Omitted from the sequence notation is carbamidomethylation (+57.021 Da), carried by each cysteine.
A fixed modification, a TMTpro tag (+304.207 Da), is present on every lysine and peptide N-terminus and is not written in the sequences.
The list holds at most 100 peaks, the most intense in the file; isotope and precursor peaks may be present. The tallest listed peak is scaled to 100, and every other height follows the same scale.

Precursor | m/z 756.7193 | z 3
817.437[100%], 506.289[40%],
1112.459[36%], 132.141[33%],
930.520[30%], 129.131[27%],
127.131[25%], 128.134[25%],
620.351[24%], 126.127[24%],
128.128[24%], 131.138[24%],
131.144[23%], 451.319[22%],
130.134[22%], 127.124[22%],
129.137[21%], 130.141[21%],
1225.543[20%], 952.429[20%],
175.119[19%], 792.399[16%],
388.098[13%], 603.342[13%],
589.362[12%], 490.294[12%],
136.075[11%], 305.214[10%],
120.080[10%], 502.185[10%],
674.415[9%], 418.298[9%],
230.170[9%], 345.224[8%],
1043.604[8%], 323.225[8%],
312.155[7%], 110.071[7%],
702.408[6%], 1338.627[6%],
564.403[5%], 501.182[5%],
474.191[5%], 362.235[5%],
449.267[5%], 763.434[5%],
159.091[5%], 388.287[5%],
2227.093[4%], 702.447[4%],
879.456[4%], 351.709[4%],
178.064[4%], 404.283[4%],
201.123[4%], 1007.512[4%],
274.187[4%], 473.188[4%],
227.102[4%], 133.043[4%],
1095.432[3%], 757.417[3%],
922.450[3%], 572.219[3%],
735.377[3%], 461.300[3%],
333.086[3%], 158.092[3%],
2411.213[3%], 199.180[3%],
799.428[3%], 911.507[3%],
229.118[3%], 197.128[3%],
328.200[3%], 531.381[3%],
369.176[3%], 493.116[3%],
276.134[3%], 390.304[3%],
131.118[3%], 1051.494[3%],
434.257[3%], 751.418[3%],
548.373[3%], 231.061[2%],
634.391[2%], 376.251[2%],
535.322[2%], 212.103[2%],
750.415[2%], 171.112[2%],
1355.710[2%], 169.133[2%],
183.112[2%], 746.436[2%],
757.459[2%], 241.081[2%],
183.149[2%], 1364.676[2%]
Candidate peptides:
- GSGPVDLLLCCGDFQAVR (prob. 0.99)
Monoisotopic mass: 2267.1363 Da
Bonds covered: 16 of 17
Source protein: Lariat debranching enzyme (Dbr1, Q923B1)
Taxon: Mus musculus
Neutral mass: 2267.136 Da
Peak labels: 120.080 Imm-F; 126.127 tag reporter; 127.124 tag reporter; 127.131 tag reporter; 128.128 tag reporter; 128.134 tag reporter; 129.131 tag reporter; 129.137 tag reporter; 130.134 tag reporter; 130.141 tag reporter; 131.138 tag reporter; 131.144 tag reporter; 132.141 tag reporter; 133.043 Imm-C(cam); 158.092 y1-NH3; 169.133 internal PV-CO; 171.112 internal AV; 175.119 y1; 197.128 internal PV; 201.123 internal DL-CO; 229.118 internal DL; 274.187 y2; 276.134 internal FQ; 305.214 whole tag; 312.155 internal PVD; 328.200 y3-NH3; 333.086 internal CGD; 345.224 y3; 362.235 b1; 369.176 internal GPVD; 449.267 b2; 493.116 internal CCGD; 506.289 b3; 603.342 b4; 620.351 y5; 674.415 a5; 702.408 b5; 735.377 y6; 792.399 y7; 799.428 b6-H2O; 817.437 b6; 930.520 b7; 952.429 y8; 1043.604 b8; 1095.432 y9-NH3; 1112.459 y9; 1225.543 y10; 1338.627 y11

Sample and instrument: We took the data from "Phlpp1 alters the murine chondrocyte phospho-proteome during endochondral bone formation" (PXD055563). The biological source of the sample is Mus musculus. Sample details: material: chondrocytes; extract: total protein (unenriched); fraction: 08. The digest was prepared with trypsin. These spectra were measured on Orbitrap Fusion Lumos.